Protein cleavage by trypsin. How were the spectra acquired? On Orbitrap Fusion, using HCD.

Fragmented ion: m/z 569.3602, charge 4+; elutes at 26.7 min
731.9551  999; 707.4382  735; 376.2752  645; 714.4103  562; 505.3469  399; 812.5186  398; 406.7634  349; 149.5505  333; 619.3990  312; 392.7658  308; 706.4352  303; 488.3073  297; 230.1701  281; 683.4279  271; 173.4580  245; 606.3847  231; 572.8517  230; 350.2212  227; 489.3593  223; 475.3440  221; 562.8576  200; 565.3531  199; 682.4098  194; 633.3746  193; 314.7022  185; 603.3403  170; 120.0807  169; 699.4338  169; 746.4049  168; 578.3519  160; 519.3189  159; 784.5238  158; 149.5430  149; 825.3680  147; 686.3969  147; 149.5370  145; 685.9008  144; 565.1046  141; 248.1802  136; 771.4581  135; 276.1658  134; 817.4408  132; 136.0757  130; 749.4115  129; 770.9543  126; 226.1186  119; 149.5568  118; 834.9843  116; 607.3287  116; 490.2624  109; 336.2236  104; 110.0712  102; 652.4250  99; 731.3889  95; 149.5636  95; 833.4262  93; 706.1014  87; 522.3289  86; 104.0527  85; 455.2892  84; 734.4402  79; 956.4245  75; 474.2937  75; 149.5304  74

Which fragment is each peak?
m/z 376.2752: y1 +K[TMT6plex]
m/z 489.3593: y2 +L
m/z 652.4250: y3 +Y
m/z 505.3469: y4^2+ +K[TMT6plex]
m/z 562.8576: y5^2+ +D
m/z 619.3990: y6^2+ +I
m/z 683.4279: y7^2+ +Q
m/z 731.9551: y8^2+ +P
m/z 488.3073: y8^3+
m/z 314.7022: b3^2+ +[TMT6plex]-RIE
m/z 699.4338: b4 +A
m/z 350.2212: b4^2+
m/z 812.5186: b5 +I
m/z 406.7634: b5^2+
m/z 455.2892: b6^2+ +P
m/z 519.3189: b7^2+ +Q
m/z 633.3746: b9^2+ +ID
m/z 682.4098: b4-NH3
m/z 784.5238: a5
m/z 565.1046: p-NH3^4+
m/z 226.1186: internal-PQ
m/z 136.0757: imm. Y
m/z 230.1701: whole tag
m/z 565.3531: p-NH3^4+ iso1

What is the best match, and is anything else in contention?
[TMT6plex]-RIEAIPQIDK[TMT6plex]YLK[TMT6plex] [0.99]

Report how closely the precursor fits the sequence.
Against the calculated m/z of 569.3593, the error is +1.6 ppm.